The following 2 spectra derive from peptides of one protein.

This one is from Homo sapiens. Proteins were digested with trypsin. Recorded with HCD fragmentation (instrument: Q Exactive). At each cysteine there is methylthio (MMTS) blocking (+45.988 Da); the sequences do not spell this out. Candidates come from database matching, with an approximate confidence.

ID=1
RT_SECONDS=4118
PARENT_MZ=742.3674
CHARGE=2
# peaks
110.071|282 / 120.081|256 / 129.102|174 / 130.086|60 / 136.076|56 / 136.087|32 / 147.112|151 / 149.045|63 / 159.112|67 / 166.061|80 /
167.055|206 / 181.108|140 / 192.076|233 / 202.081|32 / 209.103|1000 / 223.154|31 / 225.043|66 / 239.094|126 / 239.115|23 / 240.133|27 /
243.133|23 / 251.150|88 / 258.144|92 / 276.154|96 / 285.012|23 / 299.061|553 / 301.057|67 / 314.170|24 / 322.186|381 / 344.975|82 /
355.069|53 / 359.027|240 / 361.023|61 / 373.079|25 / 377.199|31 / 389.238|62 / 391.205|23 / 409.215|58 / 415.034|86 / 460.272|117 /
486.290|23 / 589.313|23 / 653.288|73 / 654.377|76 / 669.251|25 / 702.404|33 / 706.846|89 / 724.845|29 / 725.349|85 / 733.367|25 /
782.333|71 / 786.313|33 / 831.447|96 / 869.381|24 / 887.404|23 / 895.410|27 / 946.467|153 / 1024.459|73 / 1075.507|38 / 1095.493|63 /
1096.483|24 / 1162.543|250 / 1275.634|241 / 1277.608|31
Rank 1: AHLSEN(deam)ELEALEK, secure
Annotated peaks: 110.07: imm. H, 129.10: y(1)-H2O, 130.09: y(1)-NH3, 147.11: y(1), 181.11: a(2), 209.10: b(2), 223.15: int HL-CO, 243.13: int EL, 251.15: int HL, 258.14: y(2)-H2O, 276.15: y(2), 314.17: int LEA, 322.19: b(3), 389.24: y(3), 391.21: b(4)-H2O, 409.22: b(4), 460.27: y(4), 589.31: y(5), 653.29: b(6), 702.40: y(6), 706.85: y(12)++, 733.37: precursor-H2O++, 782.33: b(7), 831.45: y(7), 895.41: b(8), 946.47: y(8), 1024.46: b(9), 1075.51: y(9), 1095.49: b(10), 1162.54: y(10), 1275.63: y(11)

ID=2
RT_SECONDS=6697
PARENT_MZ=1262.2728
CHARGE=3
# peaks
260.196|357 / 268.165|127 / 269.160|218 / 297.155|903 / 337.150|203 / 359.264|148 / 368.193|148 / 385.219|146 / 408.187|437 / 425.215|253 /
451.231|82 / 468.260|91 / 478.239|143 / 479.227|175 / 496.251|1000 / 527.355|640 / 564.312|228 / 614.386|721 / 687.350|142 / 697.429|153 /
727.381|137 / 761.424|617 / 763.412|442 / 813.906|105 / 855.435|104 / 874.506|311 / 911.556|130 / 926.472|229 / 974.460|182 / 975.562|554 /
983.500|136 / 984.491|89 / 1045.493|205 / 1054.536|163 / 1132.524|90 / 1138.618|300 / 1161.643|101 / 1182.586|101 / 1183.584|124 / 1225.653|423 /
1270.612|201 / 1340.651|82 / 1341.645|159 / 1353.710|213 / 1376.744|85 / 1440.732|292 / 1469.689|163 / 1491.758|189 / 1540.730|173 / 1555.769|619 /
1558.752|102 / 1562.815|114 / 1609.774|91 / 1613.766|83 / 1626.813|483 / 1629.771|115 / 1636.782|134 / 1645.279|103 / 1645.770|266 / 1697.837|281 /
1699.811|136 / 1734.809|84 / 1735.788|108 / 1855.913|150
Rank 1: AQPGAAPGIYQQSAEASSSQGTAAN(deam)SQSYTIM(ox)SPAVLK, secure
Annotated peaks: 260.20: y(2), 268.17: int PGI, 269.16: a(3), 297.16: b(3), 337.15: b(4)-NH3, 359.26: y(3), 408.19: b(5)-NH3, 425.22: b(5), 451.23: int PGAAPG, 478.24: b(6)-H2O, 479.23: b(6)-NH3, 496.25: b(6), 527.36: y(5), 614.39: y(6), 687.35: int PGIYQQ, 697.43: y(7)-CH4SO, 761.42: y(7), 763.41: b(9), 813.91: y(15)++, 874.51: y(8), 911.56: y(9)-CH4SO, 926.47: b(10), 975.56: y(9), 1054.54: b(11), 1138.62: y(10), 1182.59: b(12), 1183.58: b(12) 13C, 1225.65: y(11), 1340.65: b(14), 1353.71: y(12), 1376.74: y(13)-CH4SO, 1440.73: y(13), 1469.69: b(15), 1540.73: b(16), 1555.77: y(14), 1562.82: y(15)-CH4SO, 1609.77: b(17)-H2O, 1626.81: y(15), 1636.78: y(32)-NH3++, 1645.28: y(32)++, 1645.77: y(32)++ 13C, 1697.84: y(16), 1855.91: y(18)

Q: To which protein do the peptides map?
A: RNA-binding protein 10 (RBM10, P98175).

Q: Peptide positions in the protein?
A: AQPGAAPGIYQQSAEASSSQGTAANSQSYTIMSPAVLK (499-536), AHLSENELEALEK (794-806).

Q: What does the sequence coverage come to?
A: 51 of 930 amino acid residues (5%).